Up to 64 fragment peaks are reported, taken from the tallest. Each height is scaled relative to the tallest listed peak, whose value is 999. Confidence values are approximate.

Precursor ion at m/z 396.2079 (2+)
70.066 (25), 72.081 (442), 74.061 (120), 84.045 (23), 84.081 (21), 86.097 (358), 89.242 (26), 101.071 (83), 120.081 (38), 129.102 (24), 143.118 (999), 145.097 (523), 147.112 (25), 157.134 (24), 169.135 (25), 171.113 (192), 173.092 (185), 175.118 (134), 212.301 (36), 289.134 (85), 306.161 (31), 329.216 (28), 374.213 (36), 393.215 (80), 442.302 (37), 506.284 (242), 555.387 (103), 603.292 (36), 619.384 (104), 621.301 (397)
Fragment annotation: {"y1 +R": 175.12, "y2 +M": 306.16, "y4 +SL": 506.28, "y5 +D": 621.30, "b2 +AV": 171.11, "y2-NH3": 289.13, "y5-H2O": 603.29, "a2": 143.12, "imm(V)": 72.08, "imm(L/I)": 86.10}
Interpretation: AVDSLMR (90%)
PTMs: none
Elemental formula: C32H58N10O11S
Calculated monoisotopic mass: 790.4007 Da
Error: +0.7 ppm
Cleavages seen: 4 of 6
Precursor neutral mass: 790.401 Da
Order not shown by the fragments: A1-V2, S4-L5

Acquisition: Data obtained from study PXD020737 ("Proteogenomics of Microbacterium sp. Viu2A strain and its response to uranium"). Source species: Microbacterium sp. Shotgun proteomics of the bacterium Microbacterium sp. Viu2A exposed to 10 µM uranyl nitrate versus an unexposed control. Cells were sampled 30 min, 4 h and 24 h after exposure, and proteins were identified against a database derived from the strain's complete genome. Experimental condition: strain: Viu2A. Digestion protease: trypsin. The experiment used Q Exactive HF as its mass spectrometer.